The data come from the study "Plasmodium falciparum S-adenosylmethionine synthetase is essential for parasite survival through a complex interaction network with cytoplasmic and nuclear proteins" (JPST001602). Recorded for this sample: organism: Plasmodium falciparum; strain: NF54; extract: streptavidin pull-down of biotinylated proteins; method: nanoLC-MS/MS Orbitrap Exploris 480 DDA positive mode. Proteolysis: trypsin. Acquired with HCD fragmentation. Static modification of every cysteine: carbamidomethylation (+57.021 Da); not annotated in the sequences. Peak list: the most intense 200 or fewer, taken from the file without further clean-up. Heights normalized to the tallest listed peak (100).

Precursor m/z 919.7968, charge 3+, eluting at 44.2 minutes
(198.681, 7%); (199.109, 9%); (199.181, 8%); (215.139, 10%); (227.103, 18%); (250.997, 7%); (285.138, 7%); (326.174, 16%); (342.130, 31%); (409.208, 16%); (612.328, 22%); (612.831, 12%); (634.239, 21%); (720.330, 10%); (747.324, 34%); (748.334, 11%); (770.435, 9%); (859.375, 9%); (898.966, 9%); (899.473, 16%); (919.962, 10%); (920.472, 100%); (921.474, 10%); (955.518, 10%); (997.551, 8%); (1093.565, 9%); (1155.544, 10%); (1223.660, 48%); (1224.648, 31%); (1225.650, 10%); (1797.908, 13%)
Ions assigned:
770.44	y(6)
997.55	y(8)
1223.66	y(10)
612.33	y(10)^2+
898.97	y(15)^2+
955.52	y(16)^2+
215.14	b(2)
326.17	int. PLD
342.13	int. PED
634.24	int. PEDYE
720.33	int. PENIHE
747.32	int. PEDYEL
612.83	y(10)^2+ iso1
748.33	int. PEDYEL iso1
899.47	y(15)^2+ iso1
Putative peptide: TLPEDYELPLDTFPENIHEILMK - good, 90%
Calculated monoisotopic mass: 2756.3619 Da
Mass error: +2.4 ppm
Matched intensity: 49%
Bonds covered: 6 of 22
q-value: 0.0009
Neutral mass: 2756.369 Da